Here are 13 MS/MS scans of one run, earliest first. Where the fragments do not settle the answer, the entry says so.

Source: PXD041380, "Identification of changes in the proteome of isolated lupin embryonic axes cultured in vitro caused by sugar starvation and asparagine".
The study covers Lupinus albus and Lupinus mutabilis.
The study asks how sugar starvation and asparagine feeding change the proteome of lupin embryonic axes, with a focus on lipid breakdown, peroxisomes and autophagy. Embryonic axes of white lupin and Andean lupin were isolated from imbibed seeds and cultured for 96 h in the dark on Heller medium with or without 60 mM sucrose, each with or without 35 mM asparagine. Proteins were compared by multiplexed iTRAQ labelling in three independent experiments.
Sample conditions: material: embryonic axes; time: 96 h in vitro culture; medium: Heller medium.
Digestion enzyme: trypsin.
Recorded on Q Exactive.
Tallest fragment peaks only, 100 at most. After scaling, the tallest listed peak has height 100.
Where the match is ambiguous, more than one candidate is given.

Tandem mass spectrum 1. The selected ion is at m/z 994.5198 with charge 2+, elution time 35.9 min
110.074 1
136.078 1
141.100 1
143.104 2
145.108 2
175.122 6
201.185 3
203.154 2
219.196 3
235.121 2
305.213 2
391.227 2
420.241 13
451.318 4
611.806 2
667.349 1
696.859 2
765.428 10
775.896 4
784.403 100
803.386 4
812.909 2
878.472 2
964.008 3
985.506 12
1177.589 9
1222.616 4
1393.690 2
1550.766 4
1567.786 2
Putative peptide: (itraq8)-DPHRPAEDVAYSVAR via the M+1 peak
Est. probability: 90%
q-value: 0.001
Fragment ions: 175.122: y1 | 765.428: y7 | 1177.589: y11 | 667.349: y12 2+ | 784.403: y14 2+ | 420.241: b1 | 1222.616: b8 | 611.806: b8 2+ | 696.859: b10 2+ | 1550.766: y14-NH3 | 775.896: y14-NH3 2+ | 812.909: b12-H2O 2+ | 985.506: parent-NH3 2+ | 235.121: int(PH) | 136.078: immonium Y | 305.213: whole tag

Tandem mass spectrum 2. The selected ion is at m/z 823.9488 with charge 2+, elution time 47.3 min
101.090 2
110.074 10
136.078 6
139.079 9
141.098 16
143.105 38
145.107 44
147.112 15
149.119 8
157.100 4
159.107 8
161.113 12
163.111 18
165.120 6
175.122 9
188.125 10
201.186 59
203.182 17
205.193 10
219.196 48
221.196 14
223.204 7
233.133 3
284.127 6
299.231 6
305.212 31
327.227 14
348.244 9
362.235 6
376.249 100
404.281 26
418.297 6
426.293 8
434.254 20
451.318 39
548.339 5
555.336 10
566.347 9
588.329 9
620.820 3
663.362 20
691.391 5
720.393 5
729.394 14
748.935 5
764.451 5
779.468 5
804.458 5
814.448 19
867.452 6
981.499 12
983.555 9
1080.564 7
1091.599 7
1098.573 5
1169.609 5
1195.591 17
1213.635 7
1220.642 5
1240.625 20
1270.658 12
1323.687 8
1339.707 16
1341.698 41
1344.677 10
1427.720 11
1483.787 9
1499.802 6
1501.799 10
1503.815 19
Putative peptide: (itraq8)-ATADGFNVDK(itraq8) via the M+1 peak
Est. probability: 90%
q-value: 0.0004
Fragment ions: 451.318: y1 | 566.347: y2 | 779.468: y4 | 983.555: y6 | 1098.573: y7 | 1169.609: y8 | 1270.658: y9 | 376.249: b1 | 548.339: b3 | 663.362: b4 | 720.393: b5 | 867.452: b6 | 981.499: b7 | 1080.564: b8 | 1195.591: b9 | 814.448: parent-H2O 2+ | 305.212: whole tag

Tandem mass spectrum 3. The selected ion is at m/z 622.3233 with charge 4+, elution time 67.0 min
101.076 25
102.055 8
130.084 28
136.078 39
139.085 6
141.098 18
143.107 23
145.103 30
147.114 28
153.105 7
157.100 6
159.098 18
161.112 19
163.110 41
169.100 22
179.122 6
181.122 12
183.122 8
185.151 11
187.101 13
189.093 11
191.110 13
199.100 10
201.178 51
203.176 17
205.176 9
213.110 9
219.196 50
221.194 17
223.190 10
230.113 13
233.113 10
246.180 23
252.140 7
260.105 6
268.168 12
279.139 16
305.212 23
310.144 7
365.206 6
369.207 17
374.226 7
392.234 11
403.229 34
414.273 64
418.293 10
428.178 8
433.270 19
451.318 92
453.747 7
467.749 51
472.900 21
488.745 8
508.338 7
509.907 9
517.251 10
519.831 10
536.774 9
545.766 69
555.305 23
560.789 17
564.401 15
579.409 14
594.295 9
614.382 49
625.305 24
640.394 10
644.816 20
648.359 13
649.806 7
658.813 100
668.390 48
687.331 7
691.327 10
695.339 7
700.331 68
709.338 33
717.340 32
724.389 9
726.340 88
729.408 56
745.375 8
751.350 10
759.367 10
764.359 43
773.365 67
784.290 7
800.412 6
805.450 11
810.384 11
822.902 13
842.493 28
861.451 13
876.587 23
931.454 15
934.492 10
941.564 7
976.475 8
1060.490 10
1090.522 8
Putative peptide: (itraq8)-QFGSHN(deam)GGPETQVIDYK(itraq8)
Est. probability: 98%
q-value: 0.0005
Fragment ions: 451.318: y1 | 614.382: y2 | 729.408: y3 | 365.206: y3 2+ | 842.493: y4 | 941.564: y5 | 433.270: b1 | 724.389: b4 | 861.451: b5 | 976.475: b6 | 488.745: b6 2+ | 517.251: b7 2+ | 1090.522: b8 | 545.766: b8 2+ | 594.295: b9 2+ | 658.813: b10 2+ | 709.338: b11 2+ | 773.365: b12 2+ | 822.902: b13 2+ | 649.806: b10-H2O 2+ | 700.331: b11-H2O 2+ | 764.359: b12-H2O 2+ | 102.055: immonium E | 136.078: immonium Y | 305.212: whole tag

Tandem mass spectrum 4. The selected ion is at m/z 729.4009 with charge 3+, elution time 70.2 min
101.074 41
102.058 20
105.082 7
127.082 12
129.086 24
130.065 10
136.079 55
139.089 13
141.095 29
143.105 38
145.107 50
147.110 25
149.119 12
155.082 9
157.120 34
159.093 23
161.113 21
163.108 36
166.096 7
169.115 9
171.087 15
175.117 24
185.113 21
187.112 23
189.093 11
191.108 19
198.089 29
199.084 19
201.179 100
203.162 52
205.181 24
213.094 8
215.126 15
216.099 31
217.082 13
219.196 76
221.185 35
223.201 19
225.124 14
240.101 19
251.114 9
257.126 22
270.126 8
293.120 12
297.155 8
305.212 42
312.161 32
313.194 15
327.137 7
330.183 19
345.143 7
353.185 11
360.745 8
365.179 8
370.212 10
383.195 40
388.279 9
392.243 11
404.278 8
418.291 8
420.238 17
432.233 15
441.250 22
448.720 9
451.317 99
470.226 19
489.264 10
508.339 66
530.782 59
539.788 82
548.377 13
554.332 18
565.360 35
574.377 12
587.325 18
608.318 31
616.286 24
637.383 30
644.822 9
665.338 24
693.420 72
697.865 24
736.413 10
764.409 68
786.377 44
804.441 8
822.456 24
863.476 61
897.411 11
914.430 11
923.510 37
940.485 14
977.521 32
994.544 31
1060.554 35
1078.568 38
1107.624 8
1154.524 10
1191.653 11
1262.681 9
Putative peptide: (itraq8)-STN(deam)GVVNTLATEGANK(itraq8) via the M+1 peak
Est. probability: 90%
Fragment ions: 451.317: y1 | 565.360: y2 | 693.420: y4 | 822.456: y5 | 923.510: y6 | 994.544: y7 | 1107.624: y8 | 392.243: b1 | 608.318: b3 | 665.338: b4 | 764.409: b5 | 863.476: b6 | 977.521: b7 | 1078.568: b8 | 1191.653: b9 | 1262.681: b10 | 804.441: y5-H2O | 489.264: y7-NH3 2+ | 1060.554: b8-H2O | 736.413: a5 | 305.212: whole tag

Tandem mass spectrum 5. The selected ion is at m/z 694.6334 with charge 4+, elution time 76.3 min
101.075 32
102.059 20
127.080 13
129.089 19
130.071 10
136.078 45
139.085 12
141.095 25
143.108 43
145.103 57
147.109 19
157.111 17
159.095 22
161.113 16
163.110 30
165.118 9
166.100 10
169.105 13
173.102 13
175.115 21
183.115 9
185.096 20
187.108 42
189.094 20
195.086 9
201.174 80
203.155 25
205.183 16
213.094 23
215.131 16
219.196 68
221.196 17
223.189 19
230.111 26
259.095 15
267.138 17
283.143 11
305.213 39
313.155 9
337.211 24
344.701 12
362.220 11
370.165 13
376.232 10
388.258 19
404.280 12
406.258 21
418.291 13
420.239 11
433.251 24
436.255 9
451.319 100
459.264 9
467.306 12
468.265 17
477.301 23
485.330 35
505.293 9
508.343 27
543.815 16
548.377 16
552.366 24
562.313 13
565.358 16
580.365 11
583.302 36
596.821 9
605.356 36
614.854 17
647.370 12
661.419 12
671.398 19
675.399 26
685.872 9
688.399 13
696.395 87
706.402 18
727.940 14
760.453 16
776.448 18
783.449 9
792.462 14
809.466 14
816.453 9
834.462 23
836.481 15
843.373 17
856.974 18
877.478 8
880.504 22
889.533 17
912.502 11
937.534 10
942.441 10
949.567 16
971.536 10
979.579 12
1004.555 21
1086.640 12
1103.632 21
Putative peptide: (itraq8)-TAQTQTQEELLAAHLQQQ(deam)K(itraq8)
Est. probability: 90%
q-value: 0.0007
Fragment ions: 451.319: y1 | 580.365: y2 | 836.481: y4 | 949.567: y5 | 1086.640: y6 | 543.815: y6 2+ | 614.854: y8 2+ | 671.398: y9 2+ | 727.940: y10 2+ | 792.462: y11 2+ | 856.974: y12 2+ | 971.536: y14 2+ | 406.258: b1 | 477.301: b2 | 605.356: b3 | 706.402: b4 | 834.462: b5 | 783.449: y11-H2O 2+ | 912.502: y13-NH3 2+ | 688.399: b4-H2O | 816.453: b5-H2O | 305.213: whole tag

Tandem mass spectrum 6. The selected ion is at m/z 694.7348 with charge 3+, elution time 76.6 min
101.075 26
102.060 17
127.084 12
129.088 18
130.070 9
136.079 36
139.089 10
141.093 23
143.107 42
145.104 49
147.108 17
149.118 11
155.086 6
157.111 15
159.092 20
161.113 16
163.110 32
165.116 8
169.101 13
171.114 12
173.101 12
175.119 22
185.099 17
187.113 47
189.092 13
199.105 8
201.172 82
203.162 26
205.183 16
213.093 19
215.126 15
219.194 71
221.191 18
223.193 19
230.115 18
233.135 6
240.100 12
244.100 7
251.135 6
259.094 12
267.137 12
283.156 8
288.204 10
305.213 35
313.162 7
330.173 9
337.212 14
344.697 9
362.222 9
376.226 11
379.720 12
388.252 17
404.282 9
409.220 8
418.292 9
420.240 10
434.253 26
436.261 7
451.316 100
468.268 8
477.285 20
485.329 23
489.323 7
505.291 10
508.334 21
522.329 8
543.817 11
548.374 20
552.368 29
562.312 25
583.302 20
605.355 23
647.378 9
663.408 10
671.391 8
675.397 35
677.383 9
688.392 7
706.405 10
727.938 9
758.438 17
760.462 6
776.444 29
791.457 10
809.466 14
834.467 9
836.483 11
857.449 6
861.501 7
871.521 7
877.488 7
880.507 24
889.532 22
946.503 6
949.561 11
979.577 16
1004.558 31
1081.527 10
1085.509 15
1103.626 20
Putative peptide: (itraq8)-EAGITLN(deam)VVAEQTK(itraq8)
Est. probability: 99%
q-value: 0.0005
Fragment ions: 451.316: y1 | 552.368: y2 | 809.466: y4 | 880.507: y5 | 979.577: y6 | 434.253: b1 | 505.291: b2 | 562.312: b3 | 675.397: b4 | 776.444: b5 | 889.532: b6 | 1004.558: b7 | 1103.626: b8 | 663.408: y3-NH3 | 791.457: y4-H2O | 758.438: b5-H2O | 871.521: b6-H2O | 305.213: whole tag

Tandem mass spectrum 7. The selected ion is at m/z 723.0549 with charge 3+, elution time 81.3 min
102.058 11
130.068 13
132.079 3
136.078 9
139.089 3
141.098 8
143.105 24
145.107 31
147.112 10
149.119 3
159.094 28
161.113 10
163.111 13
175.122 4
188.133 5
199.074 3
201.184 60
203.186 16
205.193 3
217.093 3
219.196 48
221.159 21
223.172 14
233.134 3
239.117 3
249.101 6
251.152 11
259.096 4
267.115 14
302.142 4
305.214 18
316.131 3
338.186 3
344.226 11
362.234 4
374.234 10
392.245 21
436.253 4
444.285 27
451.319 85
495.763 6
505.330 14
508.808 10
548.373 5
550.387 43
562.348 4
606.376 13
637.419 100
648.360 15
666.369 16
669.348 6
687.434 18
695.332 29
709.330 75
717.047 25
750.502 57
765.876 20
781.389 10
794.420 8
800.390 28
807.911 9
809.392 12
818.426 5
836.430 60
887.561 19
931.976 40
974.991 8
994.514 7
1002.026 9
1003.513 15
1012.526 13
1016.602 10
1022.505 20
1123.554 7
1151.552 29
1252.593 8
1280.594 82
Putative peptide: (itraq8)-SLTN(deam)DWEEHLSVK(itraq8)
Est. probability: 95%
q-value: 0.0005
Fragment ions: 451.319: y1 | 550.387: y2 | 637.419: y3 | 750.502: y4 | 887.561: y5 | 444.285: y5 2+ | 1016.602: y6 | 508.808: y6 2+ | 666.369: y8 2+ | 781.389: y10 2+ | 392.245: b1 | 505.330: b2 | 606.376: b3 | 836.430: b5 | 1022.505: b6 | 1151.552: b7 | 1280.594: b8 | 709.330: b9 2+ | 765.876: b10 2+ | 809.392: b11 2+ | 818.426: b5-H2O | 800.390: b11-H2O 2+ | 994.514: a6 | 1123.554: a7 | 1252.593: a8 | 717.047: parent-H2O 3+ | 251.152: int(HL) | 316.131: int(WE) | 159.094: immonium W | 305.214: whole tag

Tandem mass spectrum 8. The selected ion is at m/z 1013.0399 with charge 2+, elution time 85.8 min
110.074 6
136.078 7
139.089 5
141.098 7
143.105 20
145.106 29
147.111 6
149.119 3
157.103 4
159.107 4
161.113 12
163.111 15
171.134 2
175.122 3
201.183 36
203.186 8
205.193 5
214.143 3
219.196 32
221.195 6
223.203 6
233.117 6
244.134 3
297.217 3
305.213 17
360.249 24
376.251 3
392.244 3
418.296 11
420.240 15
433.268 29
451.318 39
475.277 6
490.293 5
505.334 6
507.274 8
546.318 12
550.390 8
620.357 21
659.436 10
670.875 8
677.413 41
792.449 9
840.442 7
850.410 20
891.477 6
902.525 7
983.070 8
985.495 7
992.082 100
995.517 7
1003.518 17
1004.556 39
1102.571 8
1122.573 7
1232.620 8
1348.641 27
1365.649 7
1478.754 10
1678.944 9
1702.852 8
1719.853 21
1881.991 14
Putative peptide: (itraq8)-LSDGYYVMN(deam)PEK(itraq8)
Est. probability: 85%
Next best: (itraq8)-LSDGYYVMNPEK(itraq8) via the M+1 peak (prob. 5%)
A deamidated peptide is hard to tell from a heavier isotope of the unmodified one.
Protein match: Glutamate decarboxylase (Lalb_Chr18g0053681, A0A6A4P6U3)
Fragment ions under the best match: 451.318: y1 | 677.413: y3 | 792.449: y4 | 418.296: b1 | 505.334: b2 | 620.357: b3 | 840.442: b5 | 1003.518: b6 | 1102.571: b7 | 1348.641: b9 | 1004.556: y6-H2O | 985.495: b6-H2O | 136.078: immonium Y | 305.213: whole tag

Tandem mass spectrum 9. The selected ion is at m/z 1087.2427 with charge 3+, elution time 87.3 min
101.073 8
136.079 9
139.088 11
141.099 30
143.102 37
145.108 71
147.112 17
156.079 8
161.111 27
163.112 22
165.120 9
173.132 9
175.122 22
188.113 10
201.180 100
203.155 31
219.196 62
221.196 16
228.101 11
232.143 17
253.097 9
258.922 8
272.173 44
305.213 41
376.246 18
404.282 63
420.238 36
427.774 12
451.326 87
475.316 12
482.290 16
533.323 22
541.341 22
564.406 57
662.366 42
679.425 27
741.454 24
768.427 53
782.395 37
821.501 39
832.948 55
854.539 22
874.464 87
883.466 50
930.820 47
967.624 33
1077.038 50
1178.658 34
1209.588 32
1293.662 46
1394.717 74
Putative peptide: (itraq8)-VHTVLISTQHDETVTN(deam)DEIAADLK(itraq8) via the M+1 peak
Est. probability: 85%
Next best: other (prob. 15%)
Fragment ions: 564.406: y2 | 679.425: y3 | 821.501: y5 | 1178.658: y8 | 1394.717: y10 | 404.282: b1 | 541.341: b2 | 741.454: b4 | 854.539: b5 | 427.774: b5 2+ | 967.624: b6 | 768.427: b11 2+ | 832.948: b12 2+ | 883.466: b13 2+ | 475.316: b6-H2O 2+ | 874.464: b13-H2O 2+ | 305.213: whole tag

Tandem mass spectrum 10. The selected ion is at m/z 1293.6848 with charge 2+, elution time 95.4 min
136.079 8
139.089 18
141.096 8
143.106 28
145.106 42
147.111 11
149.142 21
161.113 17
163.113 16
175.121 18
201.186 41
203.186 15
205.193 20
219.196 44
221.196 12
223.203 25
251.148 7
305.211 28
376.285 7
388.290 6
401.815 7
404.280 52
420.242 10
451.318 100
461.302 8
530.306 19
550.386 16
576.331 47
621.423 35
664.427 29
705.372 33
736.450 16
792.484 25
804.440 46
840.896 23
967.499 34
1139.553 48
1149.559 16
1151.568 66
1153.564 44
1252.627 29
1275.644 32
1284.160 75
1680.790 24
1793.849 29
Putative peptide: (itraq8)-VGDEVYGDIN(deam)EIAIQNVK(itraq8) via the M+1 peak
Est. probability: 80%
Next best: (itraq8)-VGDEVYGDIN(deam)EIAIQ(deam)NVK(itraq8) (prob. 5%); other (prob. 15%)
A deamidated peptide is hard to tell from a heavier isotope of the unmodified one.
Protein match: Enoyl reductase (ER) domain-containing protein (LLUT_LOCUS19, A0AAV1VPP2)
Fragment ions under the best match: 451.318: y1 | 550.386: y2 | 664.427: y3 | 792.484: y4 | 404.280: b1 | 461.302: b2 | 576.331: b3 | 705.372: b4 | 804.440: b5 | 967.499: b6 | 1139.553: b8 | 1252.627: b9 | 376.285: a1 | 136.079: immonium Y | 305.211: whole tag

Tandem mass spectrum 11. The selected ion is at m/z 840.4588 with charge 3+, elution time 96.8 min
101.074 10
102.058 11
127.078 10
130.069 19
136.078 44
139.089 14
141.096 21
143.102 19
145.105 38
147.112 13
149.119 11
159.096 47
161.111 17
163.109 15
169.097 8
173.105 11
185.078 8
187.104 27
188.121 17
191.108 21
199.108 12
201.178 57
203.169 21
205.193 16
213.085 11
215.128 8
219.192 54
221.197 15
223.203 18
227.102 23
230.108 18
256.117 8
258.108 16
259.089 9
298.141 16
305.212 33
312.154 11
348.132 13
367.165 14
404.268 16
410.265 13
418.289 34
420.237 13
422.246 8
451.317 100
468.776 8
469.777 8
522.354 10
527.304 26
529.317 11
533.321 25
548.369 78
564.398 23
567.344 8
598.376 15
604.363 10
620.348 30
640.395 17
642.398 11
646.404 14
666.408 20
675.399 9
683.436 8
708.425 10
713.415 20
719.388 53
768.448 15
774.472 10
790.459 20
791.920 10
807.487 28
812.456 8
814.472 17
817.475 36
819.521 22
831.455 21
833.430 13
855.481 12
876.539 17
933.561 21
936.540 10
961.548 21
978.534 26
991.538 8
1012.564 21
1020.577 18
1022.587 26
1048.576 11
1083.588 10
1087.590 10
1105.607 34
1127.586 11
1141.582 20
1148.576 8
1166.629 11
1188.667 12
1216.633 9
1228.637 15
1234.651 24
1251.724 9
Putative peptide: (itraq8)-IGEDPPVDIWMADNLPK(itraq8) via the M+1 peak
Est. probability: 99%
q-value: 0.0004; Protein match: Xaa-Pro aminopeptidase (LLUT_LOCUS15497, A0AAV1WZ58)
Fragment ions: 451.317: y1 | 548.369: y2 | 961.548: y6 | 418.289: b1 | 604.363: b3 | 719.388: b4 | 1012.564: b7 | 1127.586: b8 | 305.212: whole tag

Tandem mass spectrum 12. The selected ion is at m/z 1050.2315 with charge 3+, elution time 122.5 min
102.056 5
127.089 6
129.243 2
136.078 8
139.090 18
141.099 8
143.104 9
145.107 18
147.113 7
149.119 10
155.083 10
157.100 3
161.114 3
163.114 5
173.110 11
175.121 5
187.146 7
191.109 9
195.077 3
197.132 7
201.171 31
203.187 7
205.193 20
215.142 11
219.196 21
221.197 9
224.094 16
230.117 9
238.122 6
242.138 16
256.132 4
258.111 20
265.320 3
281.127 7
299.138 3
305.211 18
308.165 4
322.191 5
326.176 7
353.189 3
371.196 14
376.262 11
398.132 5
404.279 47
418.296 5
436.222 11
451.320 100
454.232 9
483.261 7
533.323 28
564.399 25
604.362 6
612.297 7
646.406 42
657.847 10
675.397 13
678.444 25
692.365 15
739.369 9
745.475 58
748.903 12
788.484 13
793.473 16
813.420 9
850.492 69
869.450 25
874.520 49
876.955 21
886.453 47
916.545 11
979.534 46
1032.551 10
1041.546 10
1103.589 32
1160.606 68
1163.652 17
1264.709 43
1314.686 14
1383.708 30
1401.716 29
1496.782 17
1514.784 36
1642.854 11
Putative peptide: (itraq8)-VEVVEGN(deam)GGPGTIQQ(deam)ITIAEGDNIK(itraq8)
Est. probability: 75%
Next best: (itraq8)-VEVVEGN(deam)GGPGTIQQITIAEGDNIK(itraq8) via the M+1 peak (prob. 10%); (itraq8)-VEVVEGN(deam)GGPGTIQ(deam)QITIAEGDNIK(itraq8) (prob. 10%)
Protein match: Putative START-like domain, Bet v I type allergen (Lalb_Chr18g0059051, A0A6A4NRV5)
Fragment ions under the best match: 451.320: y1 | 564.399: y2 | 678.444: y3 | 793.473: y4 | 850.492: y5 | 979.534: y6 | 1163.652: y8 | 1264.709: y9 | 404.279: b1 | 533.323: b2 | 1032.551: b7 | 1401.716: b12 | 1514.784: b13 | 1642.854: b14 | 1383.708: b12-H2O | 1496.782: b13-H2O | 102.056: immonium E | 305.211: whole tag

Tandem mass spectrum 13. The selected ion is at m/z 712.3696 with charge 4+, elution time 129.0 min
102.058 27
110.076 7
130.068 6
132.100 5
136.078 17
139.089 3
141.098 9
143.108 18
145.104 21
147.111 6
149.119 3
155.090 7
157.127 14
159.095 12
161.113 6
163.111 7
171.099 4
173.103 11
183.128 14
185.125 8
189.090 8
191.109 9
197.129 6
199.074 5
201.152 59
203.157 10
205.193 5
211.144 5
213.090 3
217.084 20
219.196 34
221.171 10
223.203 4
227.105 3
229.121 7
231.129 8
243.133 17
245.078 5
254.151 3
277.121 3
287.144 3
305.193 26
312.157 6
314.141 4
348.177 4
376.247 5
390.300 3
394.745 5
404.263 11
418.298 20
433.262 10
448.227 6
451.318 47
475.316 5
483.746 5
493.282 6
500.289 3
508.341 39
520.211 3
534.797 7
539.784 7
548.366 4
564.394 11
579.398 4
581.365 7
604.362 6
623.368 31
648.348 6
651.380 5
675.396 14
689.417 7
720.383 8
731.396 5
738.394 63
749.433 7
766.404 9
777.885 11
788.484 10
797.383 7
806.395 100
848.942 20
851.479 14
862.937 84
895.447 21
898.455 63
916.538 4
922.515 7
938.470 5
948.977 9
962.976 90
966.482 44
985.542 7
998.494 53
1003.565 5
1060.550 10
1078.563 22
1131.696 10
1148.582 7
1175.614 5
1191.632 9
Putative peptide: (itraq8)-LYMEARPMED(me)GLAEAIDDGK(itraq8)
Est. probability: 75%
Next best: (itraq8)-LYMEARPME(me)DGLAEAIDDGK(itraq8) (prob. 10%); other (prob. 15%)
Too few site-determining ions to place the modification firmly.
Fragment ions under the best match: 451.318: y1 | 508.341: y2 | 623.368: y3 | 738.394: y4 | 851.479: y5 | 922.515: y6 | 418.298: b1 | 581.365: b2 | 534.797: b6 2+ | 777.885: b10 2+ | 806.395: b11 2+ | 862.937: b12 2+ | 898.455: b13 2+ | 962.976: b14 2+ | 998.494: b15 2+ | 720.383: y4-H2O | 797.383: b11-H2O 2+ | 390.300: a1 | 229.121: int(ID) | 136.078: immonium Y